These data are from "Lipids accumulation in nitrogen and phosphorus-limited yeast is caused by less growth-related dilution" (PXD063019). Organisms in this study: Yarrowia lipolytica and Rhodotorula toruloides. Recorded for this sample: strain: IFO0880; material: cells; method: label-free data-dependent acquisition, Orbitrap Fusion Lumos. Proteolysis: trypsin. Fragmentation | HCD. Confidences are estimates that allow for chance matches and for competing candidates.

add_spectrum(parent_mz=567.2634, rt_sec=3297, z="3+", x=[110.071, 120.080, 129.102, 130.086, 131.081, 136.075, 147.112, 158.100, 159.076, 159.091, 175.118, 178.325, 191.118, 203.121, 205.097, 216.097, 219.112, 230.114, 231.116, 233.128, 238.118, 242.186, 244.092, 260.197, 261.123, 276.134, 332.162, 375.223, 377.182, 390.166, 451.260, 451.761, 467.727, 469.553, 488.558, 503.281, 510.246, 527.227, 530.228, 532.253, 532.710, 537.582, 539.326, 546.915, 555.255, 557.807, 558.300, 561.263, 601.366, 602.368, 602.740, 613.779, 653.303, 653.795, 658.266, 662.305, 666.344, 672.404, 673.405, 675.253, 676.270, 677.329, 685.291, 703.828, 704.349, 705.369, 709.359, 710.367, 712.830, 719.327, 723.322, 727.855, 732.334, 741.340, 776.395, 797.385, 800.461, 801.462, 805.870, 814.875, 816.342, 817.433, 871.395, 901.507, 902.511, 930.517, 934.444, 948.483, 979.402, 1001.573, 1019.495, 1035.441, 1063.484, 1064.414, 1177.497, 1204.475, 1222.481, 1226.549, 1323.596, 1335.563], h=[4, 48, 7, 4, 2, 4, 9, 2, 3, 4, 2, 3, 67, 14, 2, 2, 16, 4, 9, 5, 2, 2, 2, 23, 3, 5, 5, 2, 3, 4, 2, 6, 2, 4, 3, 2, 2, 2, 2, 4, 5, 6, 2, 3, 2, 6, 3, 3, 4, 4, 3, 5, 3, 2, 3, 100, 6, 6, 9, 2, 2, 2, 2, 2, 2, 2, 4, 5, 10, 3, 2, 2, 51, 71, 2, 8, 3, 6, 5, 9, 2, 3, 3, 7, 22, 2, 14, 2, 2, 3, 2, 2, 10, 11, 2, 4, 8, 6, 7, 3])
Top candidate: AFGTPYEHMYQDLK [very high]
Modified residues: none; Precursor error: -1.7 ppm; Matched intensity: 70%; Backbone bonds with an ion: 13 of 13; Observed mass: 1698.768 Da; Order not fixed by the main ion series: none
Ions assigned:
| m/z | ion |
|---|---|
| 110.071 | Imm-H |
| 120.080 | Imm-F |
| 129.102 | y1-H2O |
| 130.086 | y1-NH3 |
| 131.081 | internal GT-CO |
| 136.075 | Imm-Y |
| 147.112 | y1 |
| 159.076 | internal GT |
| 191.118 | a2 |
| 205.097 | internal FG |
| 216.097 | internal QD-CO |
| 219.112 | b2 |
| 233.128 | internal PY-CO |
| 242.186 | y2-H2O |
| 244.092 | internal QD |
| 260.197 | y2 |
| 261.123 | internal PY |
| 276.134 | b3 |
| 375.223 | y3 |
| 377.182 | b4 |
| 390.166 | internal PYE |
| 467.727 | y7(2+) |
| 503.281 | y4 |
| 527.227 | internal PYEH |
| 532.253 | y8(2+) |
| 561.263 | parent-H2O(3+) |
| 613.779 | y9(2+) |
| 653.303 | y10-H2O(2+) |
| 653.795 | y10-NH3(2+) |
| 658.266 | internal PYEHM |
| 662.305 | y10(2+) |
| 666.344 | y5 |
| 703.828 | y11-H2O(2+) |
| 712.830 | y11(2+) |
| 732.334 | y12-H2O(2+) |
| 741.340 | y12(2+) |
| 797.385 | y6 |
| 805.870 | y13-H2O(2+) |
| 814.875 | y13(2+) |
| 934.444 | y7 |
| 1063.484 | y8 |
| 1226.549 | y9 |
| 1323.596 | y10 |